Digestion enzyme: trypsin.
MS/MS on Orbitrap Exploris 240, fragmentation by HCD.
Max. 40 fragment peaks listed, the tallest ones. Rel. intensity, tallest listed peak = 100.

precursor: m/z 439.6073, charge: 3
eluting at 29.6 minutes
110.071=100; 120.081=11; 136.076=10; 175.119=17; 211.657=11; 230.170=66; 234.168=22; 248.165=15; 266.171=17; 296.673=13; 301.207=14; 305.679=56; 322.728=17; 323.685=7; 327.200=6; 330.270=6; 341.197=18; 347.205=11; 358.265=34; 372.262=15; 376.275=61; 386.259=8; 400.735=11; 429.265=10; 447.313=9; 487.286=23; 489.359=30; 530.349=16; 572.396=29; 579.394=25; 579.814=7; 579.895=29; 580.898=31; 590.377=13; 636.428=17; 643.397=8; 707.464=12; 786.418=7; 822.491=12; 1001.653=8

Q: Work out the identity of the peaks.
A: 376.275: y1 | 489.359: y2 | 636.428: y3 | 707.464: y4 | 822.491: y5 | 590.377: y6++ | 248.165: b2++ | 305.679: b3++ | 341.197: b4++ | 358.265: y1-H2O | 296.673: b3-H2O++ | 110.071: immonium H | 120.081: immonium F | 230.170: tag ion

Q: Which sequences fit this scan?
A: HK[+229.1629]DAFLK[+229.1629], very high, 99%

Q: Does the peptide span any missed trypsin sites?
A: No cut occurred after K2, so the count is 1.

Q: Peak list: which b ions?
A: b2, b3 and b4.

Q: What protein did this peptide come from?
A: Dihydrolipoyllysine-residue succinyltransferase component of 2-oxoglutarate dehydrogenase complex, mitochondrial (Dlst, Q9D2G2), residues 267 to 273.